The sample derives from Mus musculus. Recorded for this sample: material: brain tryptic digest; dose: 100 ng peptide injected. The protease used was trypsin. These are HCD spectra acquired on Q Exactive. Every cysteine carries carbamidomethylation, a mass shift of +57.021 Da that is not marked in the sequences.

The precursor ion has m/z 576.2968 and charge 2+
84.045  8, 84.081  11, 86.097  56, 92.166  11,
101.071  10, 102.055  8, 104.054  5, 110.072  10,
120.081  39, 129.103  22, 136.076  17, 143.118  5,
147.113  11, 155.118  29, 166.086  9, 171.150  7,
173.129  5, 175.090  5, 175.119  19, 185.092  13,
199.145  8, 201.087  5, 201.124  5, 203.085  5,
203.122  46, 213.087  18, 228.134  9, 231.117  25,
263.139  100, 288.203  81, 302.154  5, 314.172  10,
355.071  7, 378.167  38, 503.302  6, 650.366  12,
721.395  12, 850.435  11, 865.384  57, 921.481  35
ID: VMAEAFQSLR - 99%
Molecular formula: C50H82N14O15S | Calculated mass: 1150.5805 Da | Explained intensity: 51% | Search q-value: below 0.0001 | Source protein: Glutamate receptor 1 (Gria1, P23818) | Residues: 299-308 | Protein's organism: Mus musculus | Residues the ladder does not order: V1-M2, Q7-S8
Annotated peaks: 84.045 immonium E-H2O; 86.097 immonium L/I; 101.071 immonium Q; 102.055 immonium E; 104.054 immonium M; 120.081 immonium F; 173.129 SL-CO internal; 175.090 MA-CO internal; 175.119 y1+; 201.087 AE internal; 201.124 SL internal; 203.085 MA internal; 203.122 a2+; 231.117 b2+; 288.203 y2+; 302.154 b3+; 503.302 y4+; 650.366 y5+; 721.395 y6+; 850.435 y7+; 921.481 y8+